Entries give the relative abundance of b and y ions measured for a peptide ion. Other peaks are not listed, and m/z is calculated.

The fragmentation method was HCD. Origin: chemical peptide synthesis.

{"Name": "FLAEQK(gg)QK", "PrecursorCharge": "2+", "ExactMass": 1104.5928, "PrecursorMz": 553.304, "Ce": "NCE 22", "mz": [147.1128, 261.1598, 275.1714, 332.1969, 423.2274, 461.2395, 479.7694, 517.3093, 645.3679, 774.4105, 831.4359, 845.4476, 959.4945], "intensity": [7, 42, 4, 13, 26, 7, 15, 10, 17, 28, 4, 100, 8], "annotation": ["y1", "b2", "y2", "b3", "y6++", "b4", "y7++", "y3", "y4", "y5", "b6", "y6", "b7"]}

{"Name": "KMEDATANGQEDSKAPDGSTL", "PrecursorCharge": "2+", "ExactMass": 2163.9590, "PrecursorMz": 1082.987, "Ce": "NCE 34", "mz": [233.1496, 260.1427, 389.1853, 504.2122, 575.2494, 588.2535, 589.2828, 660.3199, 676.2971, 747.3342, 788.4149, 788.8490, 831.3843, 861.3771, 875.4469, 918.3986, 1046.4572], "intensity": [15, 12, 26, 28, 14, 3, 100, 31, 13, 16, 6, 5, 4, 10, 11, 5, 5], "annotation": ["y2", "b2", "b3", "b4", "b5", "b11++", "y6", "y7", "b6", "b7", "y8", "b15++", "y17++", "b8", "y9", "b9", "b10"]}

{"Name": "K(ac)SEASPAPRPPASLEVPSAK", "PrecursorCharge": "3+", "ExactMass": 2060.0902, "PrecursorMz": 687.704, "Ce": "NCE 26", "mz": [147.1128, 258.1448, 387.1874, 402.2347, 458.2245, 501.3031, 545.2566, 674.8828, 710.4014, 713.3464, 758.9277, 780.9045, 802.4437, 830.4387, 837.9623, 902.4836, 945.9996], "intensity": [3, 19, 12, 14, 8, 3, 7, 11, 4, 2, 100, 3, 47, 3, 38, 51, 30], "annotation": ["y1", "b2", "b3", "y4", "b4", "y5", "b5", "y13++", "y14++", "b7", "y15++", "b15++", "y16++", "b16++", "y17++", "y18++", "y19++"]}

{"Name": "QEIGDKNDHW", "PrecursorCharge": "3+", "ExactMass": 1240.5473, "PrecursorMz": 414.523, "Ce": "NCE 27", "mz": [205.0972, 258.1085, 342.1561, 350.1641, 393.1931, 407.6776, 436.1883, 457.1830, 492.7303, 519.2360, 557.2516, 571.2260, 699.3209, 814.3478, 871.3693], "intensity": [18, 4, 11, 14, 2, 8, 100, 5, 38, 7, 4, 18, 5, 3, 11], "annotation": ["y1", "b2", "y2", "y5++", "b7++", "y6++", "y7++", "y3", "y8++", "b9++", "y9++", "y4", "y5", "y6", "y7"]}

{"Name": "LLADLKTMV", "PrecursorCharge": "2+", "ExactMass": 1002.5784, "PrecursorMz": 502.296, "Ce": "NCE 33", "mz": [118.0863, 227.1754, 249.1267, 298.2125, 350.1744, 413.2395, 478.2694, 526.3235, 591.3535, 654.4185, 706.3804, 755.4662, 777.4175, 890.5016], "intensity": [18, 100, 6, 6, 5, 14, 42, 3, 47, 3, 30, 11, 90, 19], "annotation": ["y1", "b2", "y2", "b3", "y3", "b4", "y4", "b5", "y5", "b6", "y6", "b7", "y7", "y8"]}

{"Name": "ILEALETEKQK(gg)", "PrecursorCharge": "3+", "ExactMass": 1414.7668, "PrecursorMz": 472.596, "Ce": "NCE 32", "mz": [195.1108, 227.1754, 261.1557, 356.2180, 374.2034, 389.2143, 427.2551, 495.2667, 517.3093, 530.7853, 646.3519, 669.3818, 747.3995, 876.4421, 989.5262, 1060.5634, 1189.6060], "intensity": [1, 84, 33, 20, 7, 31, 32, 7, 61, 6, 37, 1, 100, 72, 23, 17, 3], "annotation": ["y2++", "b2", "y1", "b3", "y5++", "y2", "b4", "y7++", "y3", "y8++", "y4", "b6", "y5", "y6", "y7", "y8", "y9"]}

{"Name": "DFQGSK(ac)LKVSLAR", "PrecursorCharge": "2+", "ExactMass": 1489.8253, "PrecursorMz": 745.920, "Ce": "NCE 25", "mz": [175.1190, 246.1561, 263.1026, 359.2401, 391.1612, 446.2722, 448.1827, 478.8162, 522.3322, 535.2147, 545.3406, 550.8430, 614.8723, 673.4355, 688.4064, 705.3203, 786.5196, 818.4043, 956.6251, 1043.6571, 1045.5676, 1100.6786, 1132.5997, 1228.7372], "intensity": [20, 4, 16, 3, 11, 39, 7, 3, 11, 2, 26, 38, 64, 28, 100, 4, 27, 12, 16, 13, 21, 52, 2, 10], "annotation": ["y1", "y2", "b2", "y3", "b3", "y4", "b4", "y8++", "y9++", "b5", "y5", "y10++", "y11++", "y6", "y12++", "b6", "y7", "b7", "y8", "y9", "b9", "y10", "b10", "y11"]}

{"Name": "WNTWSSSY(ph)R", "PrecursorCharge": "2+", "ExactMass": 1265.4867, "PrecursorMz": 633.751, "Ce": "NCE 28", "mz": [175.1190, 301.1295, 402.1772, 418.1486, 483.6895, 505.1806, 592.2126, 679.2447, 865.3240, 966.3717, 1080.4147], "intensity": [13, 30, 17, 6, 2, 13, 38, 100, 56, 80, 22], "annotation": ["y1", "b2", "b3", "y2", "y7++", "y3", "y4", "y5", "y6", "y7", "y8"]}

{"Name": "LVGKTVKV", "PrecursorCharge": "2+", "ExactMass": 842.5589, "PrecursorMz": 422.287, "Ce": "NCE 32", "mz": [118.0863, 213.1598, 246.1812, 316.2105, 345.2496, 365.7447, 398.2762, 446.2973, 499.3239, 574.3923, 598.3923, 631.4138, 726.4872, 730.4822], "intensity": [9, 20, 27, 11, 10, 16, 3, 16, 5, 5, 5, 100, 1, 30], "annotation": ["y1", "b2", "y2", "y6++", "y3", "y7++", "b4", "y4", "b5", "y5", "b6", "y6", "b7", "y7"]}

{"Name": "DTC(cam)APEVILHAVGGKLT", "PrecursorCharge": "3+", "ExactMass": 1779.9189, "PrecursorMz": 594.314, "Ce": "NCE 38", "mz": [120.0655, 217.0819, 233.1496, 323.2001, 361.2445, 377.1125, 391.7296, 418.2660, 448.1497, 448.2716, 475.2875, 504.8137, 574.3559, 618.8691, 645.3930, 667.3956, 702.9141, 782.4519, 895.5359, 1008.6201, 1107.6885, 1236.7311, 1333.7838], "intensity": [29, 100, 52, 12, 17, 76, 17, 10, 16, 5, 43, 7, 38, 9, 95, 60, 7, 72, 38, 26, 17, 7, 9], "annotation": ["y1", "b2", "y2", "y7++", "y3", "b3", "y8++", "y4", "b4", "y9++", "y5", "y10++", "y6", "y12++", "y7", "y13++", "y14++", "y8", "y9", "y10", "y11", "y12", "y13"]}

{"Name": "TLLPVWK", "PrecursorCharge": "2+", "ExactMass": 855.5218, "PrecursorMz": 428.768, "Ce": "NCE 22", "mz": [147.1128, 215.1390, 265.1603, 321.7023, 328.2231, 333.1921, 432.2605, 529.3133, 642.3973, 755.4814], "intensity": [2, 69, 2, 7, 11, 9, 2, 68, 100, 6], "annotation": ["y1", "b2", "y4++", "y5++", "b3", "y2", "y3", "y4", "y5", "y6"]}